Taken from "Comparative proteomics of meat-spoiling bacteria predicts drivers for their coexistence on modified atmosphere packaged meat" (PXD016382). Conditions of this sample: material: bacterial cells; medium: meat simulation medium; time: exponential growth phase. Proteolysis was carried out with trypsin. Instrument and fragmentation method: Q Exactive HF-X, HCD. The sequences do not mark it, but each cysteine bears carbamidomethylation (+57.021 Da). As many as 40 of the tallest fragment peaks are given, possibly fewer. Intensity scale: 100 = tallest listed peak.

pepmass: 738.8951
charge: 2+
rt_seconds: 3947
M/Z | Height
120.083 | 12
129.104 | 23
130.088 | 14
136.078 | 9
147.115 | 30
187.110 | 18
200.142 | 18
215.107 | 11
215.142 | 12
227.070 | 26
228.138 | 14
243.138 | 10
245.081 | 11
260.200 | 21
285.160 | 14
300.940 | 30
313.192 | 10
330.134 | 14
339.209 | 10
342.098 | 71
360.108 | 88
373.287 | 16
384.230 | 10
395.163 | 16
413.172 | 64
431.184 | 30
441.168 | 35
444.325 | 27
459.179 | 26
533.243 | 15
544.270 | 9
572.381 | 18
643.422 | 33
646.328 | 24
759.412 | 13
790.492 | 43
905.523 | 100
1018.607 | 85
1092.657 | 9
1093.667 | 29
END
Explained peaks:
  120.083 immonium F
  129.104 y1-H2O
  130.088 y1-NH3
  147.115 y1
  187.110 int. DV-CO
  215.107 int. DV
  227.070 b2-H2O
  245.081 b2
  260.200 y2
  313.192 int. QAL
  330.134 int. DDV
  342.098 b3-H2O
  360.108 b3
  373.287 y3
  384.230 int. AQAL
  431.184 a4
  441.168 b4-H2O
  444.325 y4
  459.179 b4
  572.381 y5
  643.422 y6
  790.492 y7
  905.523 y8
  1018.607 y9
Plausible peptides:
* EDDVLDFAQALIK, probability 0.99
Modified residues: none | Molecular formula: C66H105N15O23 | Monoisotopic mass: 1475.7508 Da | Source protein: Recombination protein RecR (recR, A0A1D2KF78) | Location: 37-49 | Protein's organism: Brochothrix thermosphacta | Observed mass: 1475.776 Da | Residues whose order the peaks leave open: E1-D2